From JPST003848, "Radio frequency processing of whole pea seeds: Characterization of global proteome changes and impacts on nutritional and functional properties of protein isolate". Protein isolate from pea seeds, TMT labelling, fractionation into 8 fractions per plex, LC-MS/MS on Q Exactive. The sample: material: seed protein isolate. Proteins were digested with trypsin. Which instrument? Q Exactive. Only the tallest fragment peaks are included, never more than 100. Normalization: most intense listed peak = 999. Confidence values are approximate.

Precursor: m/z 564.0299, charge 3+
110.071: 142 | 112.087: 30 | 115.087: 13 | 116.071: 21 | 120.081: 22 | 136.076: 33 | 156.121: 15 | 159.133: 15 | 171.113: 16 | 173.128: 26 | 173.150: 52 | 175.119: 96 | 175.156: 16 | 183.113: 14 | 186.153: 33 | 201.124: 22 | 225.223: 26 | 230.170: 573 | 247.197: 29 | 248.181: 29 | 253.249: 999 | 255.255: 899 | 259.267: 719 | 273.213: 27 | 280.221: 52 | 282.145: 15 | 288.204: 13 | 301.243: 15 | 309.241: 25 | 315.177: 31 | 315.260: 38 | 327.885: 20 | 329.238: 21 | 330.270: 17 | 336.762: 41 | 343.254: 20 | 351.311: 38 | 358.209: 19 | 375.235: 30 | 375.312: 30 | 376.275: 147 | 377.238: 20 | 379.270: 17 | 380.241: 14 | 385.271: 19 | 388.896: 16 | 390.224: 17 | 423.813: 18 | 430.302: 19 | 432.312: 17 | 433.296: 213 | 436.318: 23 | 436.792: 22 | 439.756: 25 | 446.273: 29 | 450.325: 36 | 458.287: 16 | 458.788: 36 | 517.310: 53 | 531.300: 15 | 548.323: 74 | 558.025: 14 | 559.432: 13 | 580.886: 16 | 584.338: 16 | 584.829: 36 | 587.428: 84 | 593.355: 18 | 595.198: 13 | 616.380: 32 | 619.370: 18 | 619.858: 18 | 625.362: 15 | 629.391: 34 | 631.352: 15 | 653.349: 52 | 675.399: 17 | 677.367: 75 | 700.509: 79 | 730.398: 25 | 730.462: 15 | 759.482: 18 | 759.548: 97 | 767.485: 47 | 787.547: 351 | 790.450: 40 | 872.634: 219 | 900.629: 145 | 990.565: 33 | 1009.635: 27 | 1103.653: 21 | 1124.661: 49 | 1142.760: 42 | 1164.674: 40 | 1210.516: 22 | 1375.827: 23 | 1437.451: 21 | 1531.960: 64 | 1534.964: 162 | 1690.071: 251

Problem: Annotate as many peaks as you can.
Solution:
tag ion: 230.170
b_3: 787.547
parent: 1690.071
a_4: 872.634
y_2: 433.296
y_1: 376.275
b_4: 900.629
a_3: 759.548
b_1: 587.428
b_2: 700.509
y_4: 677.367
y_3: 548.323
b_6: 1142.760
y_5: 790.450
b_7++: 629.391
y_7: 990.565
y_8: 1103.653
b_3-H2O++: 385.271
y_3-NH3: 531.300
parent-H2O+++: 558.025
a_1: 559.432

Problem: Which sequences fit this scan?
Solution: (+229.16)-K(+229.16)LSILEDGK(+229.16) 0.99